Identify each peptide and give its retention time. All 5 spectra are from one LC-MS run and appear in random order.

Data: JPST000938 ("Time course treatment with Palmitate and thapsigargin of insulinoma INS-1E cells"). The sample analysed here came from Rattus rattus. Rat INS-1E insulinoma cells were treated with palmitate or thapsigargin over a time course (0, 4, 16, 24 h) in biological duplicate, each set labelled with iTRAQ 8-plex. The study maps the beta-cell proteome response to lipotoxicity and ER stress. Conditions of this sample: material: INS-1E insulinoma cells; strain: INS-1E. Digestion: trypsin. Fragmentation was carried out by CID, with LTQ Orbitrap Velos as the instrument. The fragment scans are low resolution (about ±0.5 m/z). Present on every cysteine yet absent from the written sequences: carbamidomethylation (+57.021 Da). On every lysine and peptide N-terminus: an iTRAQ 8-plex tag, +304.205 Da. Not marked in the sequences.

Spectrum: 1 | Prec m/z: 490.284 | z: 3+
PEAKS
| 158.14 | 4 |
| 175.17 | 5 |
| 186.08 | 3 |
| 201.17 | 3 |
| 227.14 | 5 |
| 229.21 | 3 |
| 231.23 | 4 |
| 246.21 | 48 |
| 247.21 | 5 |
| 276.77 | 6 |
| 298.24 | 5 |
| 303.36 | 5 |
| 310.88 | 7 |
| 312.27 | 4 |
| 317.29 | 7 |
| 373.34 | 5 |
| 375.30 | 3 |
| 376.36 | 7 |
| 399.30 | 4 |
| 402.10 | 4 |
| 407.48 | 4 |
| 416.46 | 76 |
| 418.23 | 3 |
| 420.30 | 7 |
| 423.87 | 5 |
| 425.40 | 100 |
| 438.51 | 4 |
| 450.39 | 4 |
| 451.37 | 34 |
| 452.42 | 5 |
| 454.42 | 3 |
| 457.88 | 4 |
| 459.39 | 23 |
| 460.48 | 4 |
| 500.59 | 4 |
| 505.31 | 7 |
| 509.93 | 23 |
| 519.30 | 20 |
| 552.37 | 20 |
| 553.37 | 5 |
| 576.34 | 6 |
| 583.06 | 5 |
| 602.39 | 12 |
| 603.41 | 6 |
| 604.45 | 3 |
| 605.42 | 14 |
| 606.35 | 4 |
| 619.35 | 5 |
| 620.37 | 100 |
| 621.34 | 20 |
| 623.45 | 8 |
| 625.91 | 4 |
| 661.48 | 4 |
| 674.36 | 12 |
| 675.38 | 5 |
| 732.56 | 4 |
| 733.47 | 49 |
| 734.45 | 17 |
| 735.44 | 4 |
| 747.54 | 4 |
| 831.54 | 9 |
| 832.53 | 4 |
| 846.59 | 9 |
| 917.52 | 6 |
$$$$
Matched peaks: 451.37 y1 +K, 552.37 y2 +T, 623.45 y3 +A, 425.40 y5^2 +PE, 420.30 b1 +D, 519.30 b2 +V, 620.37 b3 +T, 846.59 b5 +PE, 917.52 b6 +A, 459.39 b6^2, 509.93 b7^2 +T, 605.42 y3-H2O, 831.54 y5-H2O, 416.46 y5-H2O^2, 602.39 b3-H2O, 452.42 y1 M+1, 553.37 y2 M+1, 603.41 b3-H2O M+1, 606.35 y3-H2O M+1, 621.34 b3 M+1
Top candidate: DVTPEATK
Probability correct: 99%
RT: 16.1 min

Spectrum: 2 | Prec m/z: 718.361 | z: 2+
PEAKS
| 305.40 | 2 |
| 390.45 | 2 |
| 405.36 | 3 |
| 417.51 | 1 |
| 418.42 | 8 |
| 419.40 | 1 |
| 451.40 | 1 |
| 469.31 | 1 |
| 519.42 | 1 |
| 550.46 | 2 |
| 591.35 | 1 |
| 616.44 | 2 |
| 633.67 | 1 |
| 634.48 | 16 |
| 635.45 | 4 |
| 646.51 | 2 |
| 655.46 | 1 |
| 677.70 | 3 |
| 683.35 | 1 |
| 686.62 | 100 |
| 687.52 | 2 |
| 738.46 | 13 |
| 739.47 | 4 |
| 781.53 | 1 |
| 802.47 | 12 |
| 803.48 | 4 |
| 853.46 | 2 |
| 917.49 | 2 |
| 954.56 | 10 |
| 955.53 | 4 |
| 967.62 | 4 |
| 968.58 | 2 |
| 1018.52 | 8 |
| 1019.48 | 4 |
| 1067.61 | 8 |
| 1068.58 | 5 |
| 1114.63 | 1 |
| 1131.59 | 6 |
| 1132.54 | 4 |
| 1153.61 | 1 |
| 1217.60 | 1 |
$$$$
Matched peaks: 469.31 y3 +FM(+15.99)R, 802.47 y6 +FGE, 1018.52 y8 +TD, 418.42 b1 +I, 634.48 b3 +TD, 781.53 b4 +F, 967.62 b6 +GE, 1114.63 b7 +F, 419.40 b1 M+1, 635.45 b3 M+1, 803.48 y6 M+1, 968.58 b6 M+1, 1019.48 y8 M+1
Top candidate: ITDFGEFM(+15.99)R
Probability correct: 99%
RT: 65.0 min

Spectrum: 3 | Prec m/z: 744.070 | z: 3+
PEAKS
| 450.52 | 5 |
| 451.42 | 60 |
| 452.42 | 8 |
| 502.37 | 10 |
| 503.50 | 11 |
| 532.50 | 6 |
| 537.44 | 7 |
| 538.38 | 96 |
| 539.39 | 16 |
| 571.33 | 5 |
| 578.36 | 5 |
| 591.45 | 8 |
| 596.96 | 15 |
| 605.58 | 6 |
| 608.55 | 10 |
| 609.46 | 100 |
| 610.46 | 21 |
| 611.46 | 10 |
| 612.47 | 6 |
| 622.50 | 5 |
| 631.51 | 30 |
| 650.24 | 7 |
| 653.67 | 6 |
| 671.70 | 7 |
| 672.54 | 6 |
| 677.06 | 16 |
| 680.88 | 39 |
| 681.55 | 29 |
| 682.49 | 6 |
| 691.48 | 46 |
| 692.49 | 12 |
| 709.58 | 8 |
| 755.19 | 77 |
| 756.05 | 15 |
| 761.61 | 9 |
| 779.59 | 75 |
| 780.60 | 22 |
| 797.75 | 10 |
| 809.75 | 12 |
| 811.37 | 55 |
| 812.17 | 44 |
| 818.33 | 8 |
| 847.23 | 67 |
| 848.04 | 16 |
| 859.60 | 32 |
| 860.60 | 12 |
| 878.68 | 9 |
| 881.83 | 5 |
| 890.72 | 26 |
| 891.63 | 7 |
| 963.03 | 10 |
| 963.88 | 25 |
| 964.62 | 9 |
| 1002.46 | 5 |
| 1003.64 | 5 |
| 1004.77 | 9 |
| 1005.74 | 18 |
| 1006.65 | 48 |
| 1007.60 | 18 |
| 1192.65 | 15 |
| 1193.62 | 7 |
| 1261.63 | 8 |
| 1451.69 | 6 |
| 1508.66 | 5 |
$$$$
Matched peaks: 451.42 y1 +K, 538.38 y2 +S, 609.46 y3 +A, 779.59 y5 +GI, 878.68 y6 +V, 578.36 b3 +TGD, 691.48 b4 +L, 859.60 b6 +PA, 1006.65 b7 +F, 532.50 b8^2 +G, 1192.65 b9 +E, 596.96 b9^2, 677.06 b10^2 +C, 1451.69 b11 +V, 755.19 b12^2 +G, 811.37 b13^2 +I, 847.23 b14^2 +A, 890.72 b15^2 +S, 591.45 y3-H2O, 761.61 y5-H2O or y12-H2O^2, 452.42 y1 M+1, 539.39 y2 M+1, 610.46 y3 M+1, 692.49 b4 M+1, 780.60 y5 M+1, 1007.60 b7 M+1, 1193.62 b9 M+1
Top candidate: TGDLPAFGECVGIASK
Probability correct: 99%
RT: 67.5 min

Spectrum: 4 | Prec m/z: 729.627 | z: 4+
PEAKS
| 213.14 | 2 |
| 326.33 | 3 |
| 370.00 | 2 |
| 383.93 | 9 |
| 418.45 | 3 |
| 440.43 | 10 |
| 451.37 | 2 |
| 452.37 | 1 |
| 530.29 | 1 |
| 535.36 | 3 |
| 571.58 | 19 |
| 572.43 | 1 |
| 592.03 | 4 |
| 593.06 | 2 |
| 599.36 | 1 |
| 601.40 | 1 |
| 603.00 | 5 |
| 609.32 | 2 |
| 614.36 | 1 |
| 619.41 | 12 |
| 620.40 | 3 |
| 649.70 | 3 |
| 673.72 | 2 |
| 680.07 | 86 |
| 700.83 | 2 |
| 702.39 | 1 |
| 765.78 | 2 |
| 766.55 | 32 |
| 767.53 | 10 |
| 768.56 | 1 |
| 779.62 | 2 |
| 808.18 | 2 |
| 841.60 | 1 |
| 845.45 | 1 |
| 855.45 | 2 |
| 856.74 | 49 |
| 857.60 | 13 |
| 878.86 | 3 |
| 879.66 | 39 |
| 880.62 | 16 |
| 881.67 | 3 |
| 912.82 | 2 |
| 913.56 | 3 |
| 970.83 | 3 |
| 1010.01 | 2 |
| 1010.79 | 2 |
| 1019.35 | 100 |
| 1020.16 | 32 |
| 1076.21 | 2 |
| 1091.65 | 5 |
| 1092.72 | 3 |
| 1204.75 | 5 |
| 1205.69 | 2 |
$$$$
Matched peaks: 535.36 y10^2, 592.03 y11^2 +L, 649.70 y12^2 +D, 808.18 y15^2 +GM(+15.99)I, 856.74 y16^2 +P, 571.58 y16^3, 609.32 y17^3 +L, 970.83 y18^2 +D, 1019.35 y19^2 +P, 418.45 b1 +L, 619.41 b3 +SN, 766.55 b4 +F, 383.93 b4^2, 879.66 b5 +L, 440.43 b5^2, 1091.65 b7 +PD, 1204.75 b8 +L, 680.07 y19^3 or b10^2, 620.40 b3 M+1, 767.53 b4 M+1, 880.62 b5 M+1, 1092.72 b7 M+1, 1205.69 b8 M+1
Top candidate: LSNFLPDLPGM(+15.99)IDLPGSHDNSSLR
Probability correct: 99%
RT: 82.5 min

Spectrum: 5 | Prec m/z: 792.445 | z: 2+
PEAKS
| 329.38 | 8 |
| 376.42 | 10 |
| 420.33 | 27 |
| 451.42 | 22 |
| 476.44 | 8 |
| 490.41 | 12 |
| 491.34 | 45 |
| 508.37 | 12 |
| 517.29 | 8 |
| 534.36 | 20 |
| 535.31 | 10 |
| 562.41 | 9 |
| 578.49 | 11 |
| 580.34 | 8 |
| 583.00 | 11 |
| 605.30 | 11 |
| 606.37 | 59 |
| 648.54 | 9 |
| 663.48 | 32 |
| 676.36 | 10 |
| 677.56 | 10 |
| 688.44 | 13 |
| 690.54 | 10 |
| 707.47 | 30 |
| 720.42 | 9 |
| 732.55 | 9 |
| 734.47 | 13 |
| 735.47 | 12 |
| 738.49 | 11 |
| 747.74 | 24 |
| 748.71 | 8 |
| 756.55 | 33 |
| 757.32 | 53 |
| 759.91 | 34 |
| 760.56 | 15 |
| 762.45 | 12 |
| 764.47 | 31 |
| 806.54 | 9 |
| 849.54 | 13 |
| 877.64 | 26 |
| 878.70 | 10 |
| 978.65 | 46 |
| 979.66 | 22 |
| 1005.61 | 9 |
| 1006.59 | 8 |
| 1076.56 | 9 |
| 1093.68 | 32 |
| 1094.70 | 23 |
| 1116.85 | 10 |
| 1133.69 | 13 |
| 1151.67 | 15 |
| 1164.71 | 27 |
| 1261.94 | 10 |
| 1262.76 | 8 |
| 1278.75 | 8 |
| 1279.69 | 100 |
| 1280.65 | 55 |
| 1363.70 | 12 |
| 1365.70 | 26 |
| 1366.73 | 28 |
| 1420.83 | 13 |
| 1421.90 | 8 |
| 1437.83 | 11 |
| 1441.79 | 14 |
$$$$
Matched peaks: 451.42 y1 +K, 508.37 y2 +G, 877.64 y6, 1093.68 y8 +SE, 376.42 b1 +A, 491.34 b2 +D, 578.49 b3 +S, 806.54 b5 +EV, 1005.61 b7 +AQ, 1076.56 b8 +A, 1133.69 b9 +G, 490.41 y2-H2O, 562.41 y3-NH3, 690.54 y4-NH3, 760.56 y5-H2O, 849.54 a6, 707.47 y4 or b4, 878.70 y6 M+1, 1094.70 y8 M+1
Top candidate: ADSEVAQAGK
Probability correct: 99%
RT: 15.2 min